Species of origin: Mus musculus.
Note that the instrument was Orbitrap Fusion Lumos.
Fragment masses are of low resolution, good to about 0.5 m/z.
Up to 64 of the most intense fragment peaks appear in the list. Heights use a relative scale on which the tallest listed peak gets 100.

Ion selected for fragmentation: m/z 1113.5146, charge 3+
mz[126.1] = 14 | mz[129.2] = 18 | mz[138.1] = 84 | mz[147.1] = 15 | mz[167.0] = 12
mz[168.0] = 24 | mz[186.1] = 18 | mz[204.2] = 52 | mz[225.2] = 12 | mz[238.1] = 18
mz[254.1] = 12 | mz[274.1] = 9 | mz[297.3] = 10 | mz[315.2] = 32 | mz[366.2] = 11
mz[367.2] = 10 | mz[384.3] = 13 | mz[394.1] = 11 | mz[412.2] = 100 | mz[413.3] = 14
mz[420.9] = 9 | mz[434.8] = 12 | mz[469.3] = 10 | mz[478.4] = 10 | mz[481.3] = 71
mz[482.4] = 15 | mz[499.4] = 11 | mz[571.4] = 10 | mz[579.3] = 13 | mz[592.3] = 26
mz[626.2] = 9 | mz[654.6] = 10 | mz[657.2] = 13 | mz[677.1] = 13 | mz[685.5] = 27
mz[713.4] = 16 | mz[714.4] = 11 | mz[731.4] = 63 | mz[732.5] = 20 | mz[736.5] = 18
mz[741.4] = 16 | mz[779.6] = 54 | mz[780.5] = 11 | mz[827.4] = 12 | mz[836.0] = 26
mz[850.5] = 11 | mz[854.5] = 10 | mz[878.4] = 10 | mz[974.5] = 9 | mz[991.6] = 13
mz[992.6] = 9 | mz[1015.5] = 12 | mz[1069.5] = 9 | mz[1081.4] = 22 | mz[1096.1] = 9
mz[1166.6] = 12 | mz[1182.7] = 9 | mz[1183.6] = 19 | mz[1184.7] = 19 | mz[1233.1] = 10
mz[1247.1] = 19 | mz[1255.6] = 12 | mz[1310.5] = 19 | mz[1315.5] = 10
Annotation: y(9) = 1166.6, b(3) = 297.3, b(4) = 384.3, b(5) = 481.3, b(7) = 731.4, b(14)(2+) = 736.5, y(2)-H2O = 254.1, y(8)-H3PO4(2+) = 478.4, y(10)-H3PO4 = 1183.6, y(12)-H3PO4(2+) = 685.5, y(14)-H3PO4(2+) = 779.6, y(15)-H3PO4(2+) = 836.0, y(23)-H3PO4(2+) = 1255.6, b(7)-H2O = 713.4, b(10)-NH3 = 1015.5, b(4)-H2O or b(7)(2+) = 366.2, b(5) 13C = 482.4, b(7) 13C = 732.5
Suggested sequence: KAPSPIHETATNSHVLGMGEDLS[Phospho]HDNTFPR 0.50; or KAPSPIHETATNSHVLGMGEDLSHDNT[Phospho]FPR 0.40; or RPFTNDHSLDEGMGLVHS[Phospho]NTATEHIPSPAK 0.05